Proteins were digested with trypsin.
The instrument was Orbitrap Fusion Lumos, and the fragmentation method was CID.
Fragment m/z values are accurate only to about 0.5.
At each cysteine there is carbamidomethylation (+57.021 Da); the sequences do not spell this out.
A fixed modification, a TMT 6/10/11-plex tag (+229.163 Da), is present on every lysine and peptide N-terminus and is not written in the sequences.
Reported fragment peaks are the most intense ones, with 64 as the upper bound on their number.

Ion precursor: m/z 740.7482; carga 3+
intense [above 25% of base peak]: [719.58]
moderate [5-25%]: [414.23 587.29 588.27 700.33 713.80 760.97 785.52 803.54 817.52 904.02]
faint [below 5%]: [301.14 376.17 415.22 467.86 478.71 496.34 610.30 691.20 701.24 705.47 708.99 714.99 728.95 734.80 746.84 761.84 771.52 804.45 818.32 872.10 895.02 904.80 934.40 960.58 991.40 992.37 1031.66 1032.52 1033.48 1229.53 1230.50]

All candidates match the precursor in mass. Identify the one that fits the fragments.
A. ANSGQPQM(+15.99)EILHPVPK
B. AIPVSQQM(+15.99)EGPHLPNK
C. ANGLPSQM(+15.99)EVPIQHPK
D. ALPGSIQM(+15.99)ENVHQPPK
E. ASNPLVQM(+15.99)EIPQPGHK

Option B.

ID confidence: almost certain, 99%
Explained peaks:
587.29 y3
700.33 y4
496.34 y7(2+)
904.02 y14(2+)
301.14 b1
414.23 b2
1229.53 b9
760.97 b12(2+)
817.52 b13(2+)
734.80 p-H2O(3+)
415.22 b2 iso1
588.27 y3 iso1
701.24 y4 iso1
1230.50 b9 iso1